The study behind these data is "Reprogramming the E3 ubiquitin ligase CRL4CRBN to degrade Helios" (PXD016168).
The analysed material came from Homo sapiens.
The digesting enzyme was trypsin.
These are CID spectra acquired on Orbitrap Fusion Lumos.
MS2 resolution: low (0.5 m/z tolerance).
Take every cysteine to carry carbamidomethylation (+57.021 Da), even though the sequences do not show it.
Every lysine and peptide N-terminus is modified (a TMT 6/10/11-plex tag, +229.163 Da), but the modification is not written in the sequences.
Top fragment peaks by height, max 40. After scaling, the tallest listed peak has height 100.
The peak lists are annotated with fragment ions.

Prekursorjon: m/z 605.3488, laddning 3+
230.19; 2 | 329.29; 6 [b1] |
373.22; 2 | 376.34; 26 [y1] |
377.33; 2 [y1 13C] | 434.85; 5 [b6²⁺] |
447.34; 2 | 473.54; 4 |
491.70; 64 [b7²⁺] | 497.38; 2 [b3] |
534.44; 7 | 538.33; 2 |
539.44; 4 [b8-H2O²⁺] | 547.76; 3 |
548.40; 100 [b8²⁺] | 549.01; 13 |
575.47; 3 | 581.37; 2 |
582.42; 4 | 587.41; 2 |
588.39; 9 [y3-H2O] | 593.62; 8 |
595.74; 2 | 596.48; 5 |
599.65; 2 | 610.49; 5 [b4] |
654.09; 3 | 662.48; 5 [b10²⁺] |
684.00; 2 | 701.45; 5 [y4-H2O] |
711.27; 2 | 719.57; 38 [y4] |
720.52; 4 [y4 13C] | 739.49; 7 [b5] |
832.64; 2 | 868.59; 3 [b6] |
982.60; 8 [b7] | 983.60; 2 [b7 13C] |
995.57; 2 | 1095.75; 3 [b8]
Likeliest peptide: VPAIEENLLDDK
Match confidence: confident, 99%
PTMs: only the fixed ones; Elemental formula: C75[13C]8H138N16[15N]2O26; Monoisotopic mass: 1813.0239 Da; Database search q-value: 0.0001; Source protein: CREB-regulated transcription coactivator 2 (CRTC2, Q53ET0); Protein positions: 213-224; Organism: Homo sapiens; Precursor neutral mass: 1813.025 Da; Order taken from the database: P2-A3, L9-D10